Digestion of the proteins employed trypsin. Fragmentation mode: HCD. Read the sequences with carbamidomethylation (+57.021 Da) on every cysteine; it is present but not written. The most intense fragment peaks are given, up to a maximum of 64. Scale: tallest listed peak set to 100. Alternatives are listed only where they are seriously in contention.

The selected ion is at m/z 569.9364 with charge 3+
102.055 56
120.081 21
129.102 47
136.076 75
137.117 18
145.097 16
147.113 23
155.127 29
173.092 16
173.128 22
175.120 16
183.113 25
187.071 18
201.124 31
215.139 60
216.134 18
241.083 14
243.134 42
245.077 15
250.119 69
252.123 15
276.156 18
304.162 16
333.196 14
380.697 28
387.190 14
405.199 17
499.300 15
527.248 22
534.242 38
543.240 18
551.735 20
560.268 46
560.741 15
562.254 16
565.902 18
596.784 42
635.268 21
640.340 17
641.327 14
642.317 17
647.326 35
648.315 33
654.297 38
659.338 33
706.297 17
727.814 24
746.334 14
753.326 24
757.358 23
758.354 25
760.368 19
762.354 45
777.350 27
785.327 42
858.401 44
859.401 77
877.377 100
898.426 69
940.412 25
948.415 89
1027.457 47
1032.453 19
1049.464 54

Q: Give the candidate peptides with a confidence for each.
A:
- SKESQVTADDLEEEK, probability 99%

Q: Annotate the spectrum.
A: 102.055 = E immonium | 129.102 = y1-H2O | 147.113 = y1 | 173.092 = b3++ | 216.134 = b2 | 276.156 = y2 | 380.697 = b7++ | 387.190 = y3-H2O | 405.199 = y3 | 534.242 = y4 | 543.240 = b5-NH3 | 560.268 = b5 | 641.327 = b6-H2O | 642.317 = b6-NH3 | 647.326 = y5 | 659.338 = b6 | 762.354 = y6 | 877.377 = y7 | 948.415 = y8 | 1049.464 = y9

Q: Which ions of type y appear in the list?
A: y1, y2, y3, y4, y5, y6, y7, y8 and y9.

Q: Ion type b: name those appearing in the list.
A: b2, b3, b5, b6 and b7.

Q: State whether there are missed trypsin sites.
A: 1 altogether: after K2.